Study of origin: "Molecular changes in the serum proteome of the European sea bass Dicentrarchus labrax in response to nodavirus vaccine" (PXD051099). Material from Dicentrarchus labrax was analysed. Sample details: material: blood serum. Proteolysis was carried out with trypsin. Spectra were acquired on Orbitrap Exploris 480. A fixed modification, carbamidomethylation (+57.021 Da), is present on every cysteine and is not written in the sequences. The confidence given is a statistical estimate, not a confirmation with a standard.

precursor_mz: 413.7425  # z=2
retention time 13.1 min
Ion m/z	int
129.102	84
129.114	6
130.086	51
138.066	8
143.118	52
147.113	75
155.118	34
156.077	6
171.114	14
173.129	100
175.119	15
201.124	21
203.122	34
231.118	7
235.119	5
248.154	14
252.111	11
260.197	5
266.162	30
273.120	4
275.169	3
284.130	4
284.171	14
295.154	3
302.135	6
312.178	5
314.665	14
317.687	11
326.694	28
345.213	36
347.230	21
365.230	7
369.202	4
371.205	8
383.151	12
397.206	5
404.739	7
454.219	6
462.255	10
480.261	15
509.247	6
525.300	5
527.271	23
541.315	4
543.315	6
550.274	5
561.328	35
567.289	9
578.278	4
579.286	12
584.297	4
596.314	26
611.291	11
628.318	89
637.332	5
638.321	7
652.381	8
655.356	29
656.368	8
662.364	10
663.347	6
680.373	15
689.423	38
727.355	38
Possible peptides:
* HKVDSLK (confident)
Mods: none | Elemental formula: C36H63N11O11 | Monoisotopic mass: 825.4709 Da | Precursor error: -0.5 ppm | Bonds covered: 6 of 6 | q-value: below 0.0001 | From protein: Vitellogenin domain-containing protein (pum2, A0A8C4GTF6) | Position in protein: 978-984
Fragment ions:
y1-H2O: 129.102
y1-NH3: 130.086
y1: 147.113
b2-H2O: 248.154
y2: 260.197
b2: 266.162
int. VDS: 302.135
y6++: 345.213
y3: 347.230
b3: 365.230
precursor-H2O++: 404.739
y4: 462.255
b4: 480.261
y5-H2O: 543.315
y5: 561.328
b5: 567.289
a6: 652.381
b6-H2O: 662.364
b6-NH3: 663.347
b6: 680.373
y6: 689.423